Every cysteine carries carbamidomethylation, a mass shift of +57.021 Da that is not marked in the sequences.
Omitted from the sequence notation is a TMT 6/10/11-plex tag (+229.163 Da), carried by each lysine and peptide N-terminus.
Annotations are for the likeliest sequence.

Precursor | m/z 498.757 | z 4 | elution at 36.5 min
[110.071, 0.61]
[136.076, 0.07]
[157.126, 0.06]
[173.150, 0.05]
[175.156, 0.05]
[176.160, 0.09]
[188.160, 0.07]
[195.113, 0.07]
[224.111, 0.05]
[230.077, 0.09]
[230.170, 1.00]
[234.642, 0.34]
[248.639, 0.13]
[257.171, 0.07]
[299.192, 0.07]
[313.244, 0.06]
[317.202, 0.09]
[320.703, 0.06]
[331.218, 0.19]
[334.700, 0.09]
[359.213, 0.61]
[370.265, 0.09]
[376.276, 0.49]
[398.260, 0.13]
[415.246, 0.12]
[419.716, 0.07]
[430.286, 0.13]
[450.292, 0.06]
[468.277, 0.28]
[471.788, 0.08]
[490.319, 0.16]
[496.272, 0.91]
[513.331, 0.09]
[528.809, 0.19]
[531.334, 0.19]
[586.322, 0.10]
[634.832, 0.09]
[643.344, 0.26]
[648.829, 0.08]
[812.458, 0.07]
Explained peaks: 376.276 = y1 | 490.319 = y2 | 359.213 = b1 | 496.272 = b2 | 248.639 = b2(2+) | 419.716 = b5(2+) | 415.246 = y5-H3PO4(2+) | 471.788 = y6-H3PO4(2+) | 528.809 = y7-H3PO4(2+) | 586.322 = y8-H3PO4(2+) | 643.344 = y9-H3PO4(2+) | 331.218 = a1 | 468.277 = a2 | 230.077 = int ND | 110.071 = Imm-H | 230.170 = tag ion
First choice: EHINDNINS(ph)RNK
Est. probability: 0.99
Mods: phosphorylation on S9
Monoisotopic mass: 1990.9991 Da
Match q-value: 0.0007
Species: Plasmodium falciparum
Measured neutral mass: 1990.999 Da
Residues whose order the peaks leave open: I3-D5, N6-R10

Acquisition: The biological source of the sample is Plasmodium falciparum 3D7. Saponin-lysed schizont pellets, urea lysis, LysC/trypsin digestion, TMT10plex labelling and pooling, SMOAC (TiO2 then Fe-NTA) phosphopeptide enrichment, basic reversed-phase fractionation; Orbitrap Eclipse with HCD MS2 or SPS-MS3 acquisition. The sample: strain: 3D7 DiCre PP7-HA:loxP; material: schizonts (saponin-lysed parasite pellet); medium: RPMI 1640 with Albumax II in human erythrocytes; extract: SMOAC phosphopeptide enrichment, basic reversed-phase fractionation; tmt channels: vehicle (DMSO) vs rapamycin-induced PP7 disruption, 5 each; fraction: fraction 4. Proteins were subjected to digestion with trypsin. Acquired on Orbitrap Eclipse with HCD.